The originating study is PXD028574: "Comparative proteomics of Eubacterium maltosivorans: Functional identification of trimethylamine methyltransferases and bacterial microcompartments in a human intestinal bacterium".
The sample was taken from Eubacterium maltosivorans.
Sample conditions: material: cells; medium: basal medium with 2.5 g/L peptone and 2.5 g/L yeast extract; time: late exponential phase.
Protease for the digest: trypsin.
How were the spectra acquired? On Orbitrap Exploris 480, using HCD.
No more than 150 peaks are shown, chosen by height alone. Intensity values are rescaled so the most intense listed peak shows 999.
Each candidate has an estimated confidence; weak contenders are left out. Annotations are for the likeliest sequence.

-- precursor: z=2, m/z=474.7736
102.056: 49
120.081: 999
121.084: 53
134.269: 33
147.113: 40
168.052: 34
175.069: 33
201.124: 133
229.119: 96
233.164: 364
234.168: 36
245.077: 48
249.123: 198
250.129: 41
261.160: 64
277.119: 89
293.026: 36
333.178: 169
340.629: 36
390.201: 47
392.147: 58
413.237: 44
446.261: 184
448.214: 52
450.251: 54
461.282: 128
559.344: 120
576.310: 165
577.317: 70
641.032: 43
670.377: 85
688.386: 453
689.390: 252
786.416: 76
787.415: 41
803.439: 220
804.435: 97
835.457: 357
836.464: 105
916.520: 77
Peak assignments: 147.113 -> y1 +K, 333.178 -> y3 +GE, 446.261 -> y4 +I, 559.344 -> y5 +I, 688.386 -> y6 +E, 835.457 -> y7 +F, 261.160 -> b2 +LF, 390.201 -> b3 +E, 670.377 -> y6-H2O, 233.164 -> a2, 249.123 -> int FE-CO, 277.119 -> int FE, 413.237 -> int EIIG, 102.056 -> imm(E), 120.081 -> imm(F), 121.084 -> imm(F) isotope, 234.168 -> a2 isotope, 250.129 -> int FE-CO isotope, 689.390 -> y6 isotope, 836.464 -> y7 isotope
Plausible peptides:
- LFEIIGEK: 99%
Molecular formula: C45H73N9O13
Error: -0.1 ppm
Backbone bonds with an ion: 6 of 7
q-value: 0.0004
Protein: Gamma-glutamyl-gamma-aminobutyrate hydrolase family protein (CPZ25_006850, A0A4P9C6U4)
Location: 164-171
Neutral mass: 947.533 Da